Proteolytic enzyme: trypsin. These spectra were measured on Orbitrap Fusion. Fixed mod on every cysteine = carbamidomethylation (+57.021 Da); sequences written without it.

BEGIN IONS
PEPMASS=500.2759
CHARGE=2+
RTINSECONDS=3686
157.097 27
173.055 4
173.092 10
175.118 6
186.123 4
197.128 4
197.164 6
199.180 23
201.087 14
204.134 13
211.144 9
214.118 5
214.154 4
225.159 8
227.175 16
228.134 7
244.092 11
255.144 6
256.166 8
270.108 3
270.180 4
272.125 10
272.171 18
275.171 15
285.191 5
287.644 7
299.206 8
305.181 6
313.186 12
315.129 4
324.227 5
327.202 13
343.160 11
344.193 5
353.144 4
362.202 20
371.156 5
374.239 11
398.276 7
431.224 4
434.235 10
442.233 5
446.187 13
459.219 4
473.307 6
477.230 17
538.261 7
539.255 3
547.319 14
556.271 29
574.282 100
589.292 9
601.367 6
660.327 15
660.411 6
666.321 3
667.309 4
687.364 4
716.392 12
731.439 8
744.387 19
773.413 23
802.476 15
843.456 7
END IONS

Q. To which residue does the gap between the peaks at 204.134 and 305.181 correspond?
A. The residue mass of threonine (T) is 101.048, which matches the gap of 101.047.

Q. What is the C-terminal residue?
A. Lysine, K.

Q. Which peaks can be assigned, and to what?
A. y2 204.134 | y3 305.181 | y4 362.202 | y5 477.230 | y6 574.282 | y6(2+) 287.644 | y7 687.364 | y8 744.387 | y9 843.456 | b2 157.097 | b3 256.166 | b4 313.186 | y2-H2O 186.123 | y4-H2O 344.193 | y5-H2O 459.219 | y6-H2O 556.271 | a4 285.191 | int(PN[Deamidated]G) 270.108 | int(VGL) 270.180 | int(PN[Deamidated]GT) 371.156

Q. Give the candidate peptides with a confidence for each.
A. GVVGLPN[Deamidated]GTGK, probability 0.99

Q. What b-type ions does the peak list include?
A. b2, b3 and b4.

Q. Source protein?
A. Large ribosomal subunit protein uL1 (rplA, Q5LMQ0, Ruegeria pomeroyi), residues 61 to 71.

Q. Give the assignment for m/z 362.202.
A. For m/z 362.202, the assignment is y4: the last 4 residues (GTGK), charge 1+.